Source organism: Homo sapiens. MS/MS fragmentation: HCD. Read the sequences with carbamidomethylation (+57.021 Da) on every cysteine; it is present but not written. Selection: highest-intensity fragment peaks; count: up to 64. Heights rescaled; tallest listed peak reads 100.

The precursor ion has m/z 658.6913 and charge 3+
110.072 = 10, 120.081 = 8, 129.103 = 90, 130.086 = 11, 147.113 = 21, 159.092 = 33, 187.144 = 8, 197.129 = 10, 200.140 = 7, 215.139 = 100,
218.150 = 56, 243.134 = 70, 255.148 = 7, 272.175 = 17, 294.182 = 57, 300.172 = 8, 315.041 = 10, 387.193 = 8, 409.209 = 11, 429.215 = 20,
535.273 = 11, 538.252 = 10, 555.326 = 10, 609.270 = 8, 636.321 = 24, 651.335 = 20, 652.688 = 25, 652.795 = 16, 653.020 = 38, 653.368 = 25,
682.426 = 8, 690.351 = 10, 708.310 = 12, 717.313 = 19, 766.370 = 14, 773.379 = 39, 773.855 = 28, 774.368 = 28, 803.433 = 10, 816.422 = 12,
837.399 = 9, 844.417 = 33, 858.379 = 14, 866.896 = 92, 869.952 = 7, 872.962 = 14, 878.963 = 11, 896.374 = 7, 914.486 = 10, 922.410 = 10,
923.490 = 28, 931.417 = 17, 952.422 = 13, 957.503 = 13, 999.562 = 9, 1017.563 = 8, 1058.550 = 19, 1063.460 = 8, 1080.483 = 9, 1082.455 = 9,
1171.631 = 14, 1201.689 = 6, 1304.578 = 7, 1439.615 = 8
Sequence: KTLTMDILTLAHTSTEAK
Confidence: 99%
PTMs: none; Chemical formula: C85H148N22O29S; Theoretical neutral mass: 1973.0503 Da; Mass error: +0.9 ppm; Share of listed intensity explained: 42%; Bond coverage: 13 of 17; From protein: Mucin-20 (MUC20, Q8N307); Location: 153-170; Precursor neutral mass: 1973.052 Da
Peak annotations: y1 at 147.113, y2 at 218.150, y5 at 535.273, y6 at 636.321, y7 at 773.379, y7(2+) at 387.193, y8 at 844.417, y9 at 957.503, y10 at 1058.550, y11 at 1171.631, y15(2+) at 816.422, y16(2+) at 872.962, y17(2+) at 923.490, b6 at 690.351, b7 at 803.433, b9 at 1017.563, b11 at 1201.689, b16(2+) at 878.963, b17(2+) at 914.486, y1-18 at 129.103, y1-17 at 130.086, y2-18 at 200.140, b9-18 at 999.562, b16-18(2+) at 869.952, precursor-18(3+) at 652.688, precursor-17(3+) at 653.020, immonium H at 110.072